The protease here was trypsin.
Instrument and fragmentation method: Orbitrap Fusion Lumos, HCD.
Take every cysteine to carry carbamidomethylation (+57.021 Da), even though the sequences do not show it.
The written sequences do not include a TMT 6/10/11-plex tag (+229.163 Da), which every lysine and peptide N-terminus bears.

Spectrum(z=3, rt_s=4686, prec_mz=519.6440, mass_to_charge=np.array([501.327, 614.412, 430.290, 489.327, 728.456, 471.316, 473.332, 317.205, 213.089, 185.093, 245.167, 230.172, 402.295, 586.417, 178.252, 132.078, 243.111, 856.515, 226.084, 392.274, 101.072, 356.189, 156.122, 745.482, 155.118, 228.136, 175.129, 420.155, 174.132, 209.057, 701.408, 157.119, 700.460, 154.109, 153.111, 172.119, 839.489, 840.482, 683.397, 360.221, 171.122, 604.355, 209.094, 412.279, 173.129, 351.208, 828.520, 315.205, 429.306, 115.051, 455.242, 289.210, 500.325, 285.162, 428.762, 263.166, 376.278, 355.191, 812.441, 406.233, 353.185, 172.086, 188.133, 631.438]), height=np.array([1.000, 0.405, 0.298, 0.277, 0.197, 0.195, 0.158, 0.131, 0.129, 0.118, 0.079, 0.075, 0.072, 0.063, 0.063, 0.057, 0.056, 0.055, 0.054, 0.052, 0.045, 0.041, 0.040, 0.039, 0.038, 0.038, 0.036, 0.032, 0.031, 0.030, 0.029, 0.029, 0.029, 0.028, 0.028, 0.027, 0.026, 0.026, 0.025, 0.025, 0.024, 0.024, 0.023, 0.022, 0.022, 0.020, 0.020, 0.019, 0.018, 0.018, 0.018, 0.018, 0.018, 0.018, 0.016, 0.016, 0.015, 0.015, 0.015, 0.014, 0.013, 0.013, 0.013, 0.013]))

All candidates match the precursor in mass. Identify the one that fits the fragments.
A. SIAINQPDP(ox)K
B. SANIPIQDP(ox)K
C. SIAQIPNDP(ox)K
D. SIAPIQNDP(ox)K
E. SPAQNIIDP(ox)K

The answer is A. Ion types: b and y; matched: 12 for A, 5 for B, 7 for C, 7 for D and 6 for E.

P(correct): 0.90
Peak identities: Q immonium at 101.072, int(PD-CO) at 185.093, int(PD) at 213.089, int(IN) at 228.136, cleaved tag at 230.172, int(NQ) at 243.111, y2^2 at 245.167, a1 at 289.210, b1 at 317.205, y4^2 at 351.208, y1 at 376.278, a2 at 402.295, y5-H2O^2 at 406.233, b2-H2O at 412.279, b2 at 430.290, y2-H2O at 471.316, a3 at 473.332, y2 at 489.327, b3 at 501.327, a4 at 586.417, y3 at 604.355, b4 at 614.412, y4-H2O at 683.397, a5 at 700.460, y4 at 701.408, b5 at 728.456, y5-NH3 at 812.441, a6 at 828.520, b6-NH3 at 839.489, b6 at 856.515